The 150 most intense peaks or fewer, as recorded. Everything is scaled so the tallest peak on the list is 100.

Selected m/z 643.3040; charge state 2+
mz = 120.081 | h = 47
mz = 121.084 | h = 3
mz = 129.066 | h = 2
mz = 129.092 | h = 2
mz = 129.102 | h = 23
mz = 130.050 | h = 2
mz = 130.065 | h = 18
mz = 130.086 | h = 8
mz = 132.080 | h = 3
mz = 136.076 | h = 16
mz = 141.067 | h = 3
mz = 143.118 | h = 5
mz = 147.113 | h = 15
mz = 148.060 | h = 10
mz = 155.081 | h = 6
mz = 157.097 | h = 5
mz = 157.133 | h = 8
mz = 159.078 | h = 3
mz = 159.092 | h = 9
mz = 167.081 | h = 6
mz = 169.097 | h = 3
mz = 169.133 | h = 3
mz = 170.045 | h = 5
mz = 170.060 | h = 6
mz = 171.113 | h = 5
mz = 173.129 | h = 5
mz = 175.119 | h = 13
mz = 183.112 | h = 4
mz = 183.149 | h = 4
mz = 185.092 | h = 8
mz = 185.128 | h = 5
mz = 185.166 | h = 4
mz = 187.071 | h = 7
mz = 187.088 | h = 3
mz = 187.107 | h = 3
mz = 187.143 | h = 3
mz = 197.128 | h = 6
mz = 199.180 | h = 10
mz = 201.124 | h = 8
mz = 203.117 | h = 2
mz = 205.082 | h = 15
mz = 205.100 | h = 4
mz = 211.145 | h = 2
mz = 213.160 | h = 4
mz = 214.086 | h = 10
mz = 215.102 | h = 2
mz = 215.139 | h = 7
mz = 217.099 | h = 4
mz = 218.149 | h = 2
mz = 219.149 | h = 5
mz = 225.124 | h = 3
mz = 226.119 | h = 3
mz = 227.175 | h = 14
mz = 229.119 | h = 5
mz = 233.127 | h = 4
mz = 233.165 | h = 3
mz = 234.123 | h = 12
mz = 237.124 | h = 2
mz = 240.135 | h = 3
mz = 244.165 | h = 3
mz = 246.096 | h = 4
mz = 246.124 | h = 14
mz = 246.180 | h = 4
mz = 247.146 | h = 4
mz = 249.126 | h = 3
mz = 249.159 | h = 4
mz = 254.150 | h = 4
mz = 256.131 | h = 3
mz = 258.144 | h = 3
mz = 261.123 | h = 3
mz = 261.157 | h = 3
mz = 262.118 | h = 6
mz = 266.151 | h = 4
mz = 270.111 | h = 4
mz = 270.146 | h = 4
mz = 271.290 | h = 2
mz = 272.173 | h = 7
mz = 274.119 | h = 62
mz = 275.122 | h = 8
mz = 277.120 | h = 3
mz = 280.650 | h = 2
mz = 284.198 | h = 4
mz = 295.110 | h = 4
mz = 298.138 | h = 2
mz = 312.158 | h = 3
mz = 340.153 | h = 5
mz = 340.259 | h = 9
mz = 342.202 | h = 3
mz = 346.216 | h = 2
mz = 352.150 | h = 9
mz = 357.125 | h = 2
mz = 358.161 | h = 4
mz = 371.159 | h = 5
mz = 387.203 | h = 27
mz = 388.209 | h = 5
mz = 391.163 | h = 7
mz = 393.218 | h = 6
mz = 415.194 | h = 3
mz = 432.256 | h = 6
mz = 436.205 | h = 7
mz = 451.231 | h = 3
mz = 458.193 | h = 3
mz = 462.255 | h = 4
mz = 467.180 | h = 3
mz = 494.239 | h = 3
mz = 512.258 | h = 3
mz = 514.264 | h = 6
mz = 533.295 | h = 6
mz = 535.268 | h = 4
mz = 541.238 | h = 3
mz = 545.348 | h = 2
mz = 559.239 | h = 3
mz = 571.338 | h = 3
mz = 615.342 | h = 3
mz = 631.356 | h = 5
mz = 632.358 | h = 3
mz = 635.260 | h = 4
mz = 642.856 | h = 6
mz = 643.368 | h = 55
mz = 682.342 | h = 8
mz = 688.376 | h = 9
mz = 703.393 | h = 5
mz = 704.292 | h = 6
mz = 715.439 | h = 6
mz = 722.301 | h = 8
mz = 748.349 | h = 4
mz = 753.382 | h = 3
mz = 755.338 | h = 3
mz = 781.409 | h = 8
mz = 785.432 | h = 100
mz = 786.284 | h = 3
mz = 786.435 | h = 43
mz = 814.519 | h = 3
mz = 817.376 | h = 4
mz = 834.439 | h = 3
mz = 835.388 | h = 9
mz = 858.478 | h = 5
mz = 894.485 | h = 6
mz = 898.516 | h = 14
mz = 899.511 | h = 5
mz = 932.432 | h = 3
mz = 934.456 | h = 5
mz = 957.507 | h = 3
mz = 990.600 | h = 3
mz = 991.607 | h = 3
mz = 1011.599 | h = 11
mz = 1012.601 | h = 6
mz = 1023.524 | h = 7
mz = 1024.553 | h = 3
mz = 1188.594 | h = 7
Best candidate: SPASDTYIVFGE
Match probability: 85%
Other possibilities: n/a
Mods: none
Theoretical neutral mass: 1284.5874 Da
Precursor error: +4.7 ppm
Intensity explained: 15%
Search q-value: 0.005
Observed mass: 1284.593 Da
Specificity: one end was not made by the enzyme
Residues whose order the peaks leave open: S1-P2, S4-D5
Fragment ions: 148.060 y_1 +E, 205.082 y_2 +G, 352.150 y_3 +F, 185.092 b_2 +SP, 256.131 b_3 +A, 458.193 b_5 +SD, 559.239 b_6 +T, 722.301 b_7 +Y, 835.388 b_8 +I, 934.456 b_9 +V, 130.050 y_1-H2O, 187.071 y_2-H2O, 167.081 b_2-H2O, 704.292 b_7-H2O, 817.376 b_8-H2O, 157.097 a_2, 120.081 immonium F, 136.076 immonium Y, 121.084 immonium F+i

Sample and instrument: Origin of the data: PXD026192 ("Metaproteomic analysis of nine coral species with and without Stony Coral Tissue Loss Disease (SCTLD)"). Experimental condition: organism: Pseudodiploria strigosa; material: coral nubbin (tissue with skeleton). The protease here was trypsin. MS/MS acquired on Orbitrap Fusion Lumos.